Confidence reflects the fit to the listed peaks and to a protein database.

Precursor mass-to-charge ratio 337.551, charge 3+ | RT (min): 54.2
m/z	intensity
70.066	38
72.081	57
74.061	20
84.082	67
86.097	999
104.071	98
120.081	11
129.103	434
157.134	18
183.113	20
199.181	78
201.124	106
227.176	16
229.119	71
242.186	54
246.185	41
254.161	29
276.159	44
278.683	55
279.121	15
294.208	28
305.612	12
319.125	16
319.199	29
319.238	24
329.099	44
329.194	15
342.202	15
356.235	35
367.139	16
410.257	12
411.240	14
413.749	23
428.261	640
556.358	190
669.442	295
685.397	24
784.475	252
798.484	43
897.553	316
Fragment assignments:
ion	m/z
y4	428.26
y5 +K	556.36
y5²⁺	278.68
y6 +L	669.44
y7 +D	784.48
y8 +L	897.55
b2 +IL	227.18
b3 +D	342.20
y4-NH3	411.24
b7-NH3²⁺	410.26
a2	199.18
internal LD-CO	201.12
internal LD	229.12
internal LK	242.19
internal PR	254.16
imm. P	70.07
imm. V	72.08
imm. K-NH3	84.08
imm. L/I	86.10
Plausible peptides:
- ILDLKPRGV, confident, 99%
Modified residues: none | Molecular formula: C46H83N13O12 | Monoisotopic mass: 1009.6284 Da | Bond coverage: 5 of 8 | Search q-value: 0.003 | Observed mass: 1009.631 Da | Residues the ladder does not order: P6-V9

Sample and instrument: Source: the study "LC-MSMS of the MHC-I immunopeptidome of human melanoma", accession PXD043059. Source organism: Homo sapiens. Which protease was used? None; the peptides were measured undigested. Note that the instrument was orbitrap.